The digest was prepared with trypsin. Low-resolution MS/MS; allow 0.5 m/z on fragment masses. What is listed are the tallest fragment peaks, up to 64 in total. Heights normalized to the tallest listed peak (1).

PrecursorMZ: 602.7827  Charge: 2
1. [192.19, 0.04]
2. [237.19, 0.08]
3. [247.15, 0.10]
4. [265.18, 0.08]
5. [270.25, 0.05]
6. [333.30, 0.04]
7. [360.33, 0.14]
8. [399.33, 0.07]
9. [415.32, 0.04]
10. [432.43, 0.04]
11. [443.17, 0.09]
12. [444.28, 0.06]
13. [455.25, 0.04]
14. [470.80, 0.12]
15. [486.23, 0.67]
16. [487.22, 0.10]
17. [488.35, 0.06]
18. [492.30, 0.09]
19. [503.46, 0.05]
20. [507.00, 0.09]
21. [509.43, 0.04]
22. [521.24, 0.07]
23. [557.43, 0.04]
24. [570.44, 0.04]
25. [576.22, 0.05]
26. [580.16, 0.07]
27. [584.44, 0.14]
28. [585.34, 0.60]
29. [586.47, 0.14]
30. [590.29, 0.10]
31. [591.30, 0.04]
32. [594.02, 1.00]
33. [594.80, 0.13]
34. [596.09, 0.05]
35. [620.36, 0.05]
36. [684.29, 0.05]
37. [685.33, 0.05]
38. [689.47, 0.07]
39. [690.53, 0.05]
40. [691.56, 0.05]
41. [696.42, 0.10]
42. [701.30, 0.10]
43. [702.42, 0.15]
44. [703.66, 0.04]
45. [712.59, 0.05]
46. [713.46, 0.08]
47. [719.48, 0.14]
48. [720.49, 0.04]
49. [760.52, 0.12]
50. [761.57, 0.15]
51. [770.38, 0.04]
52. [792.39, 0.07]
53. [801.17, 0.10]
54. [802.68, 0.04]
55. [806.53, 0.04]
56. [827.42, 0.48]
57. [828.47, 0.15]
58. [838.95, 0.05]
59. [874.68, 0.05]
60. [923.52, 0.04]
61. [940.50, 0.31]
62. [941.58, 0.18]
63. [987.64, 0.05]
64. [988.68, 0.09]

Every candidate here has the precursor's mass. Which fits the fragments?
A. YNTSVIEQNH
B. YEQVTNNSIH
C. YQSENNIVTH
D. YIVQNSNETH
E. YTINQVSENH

The answer is E. Matched b and y fragment ions: 2 for A, 3 for B, 1 for C, 3 for D and 14 for E.

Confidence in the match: 0.99
Identified fragments: 237.19 a2, 247.15 b2-H2O, 265.18 b2, 270.25 y2, 360.33 b3-H2O, 399.33 y3, 470.80 y8^2+, 486.23 y4, 487.22 y4 M+1, 492.30 b4, 585.34 y5, 586.47 y5 M+1, 594.02 precursor-H2O^2+, 620.36 b5, 696.42 y6-NH3, 702.42 b6-NH3, 713.46 y6, 719.48 b6, 720.49 b6 M+1, 806.53 b7, 827.42 y7, 828.47 y7 M+1, 923.52 y8-NH3, 940.50 y8, 941.58 y8 M+1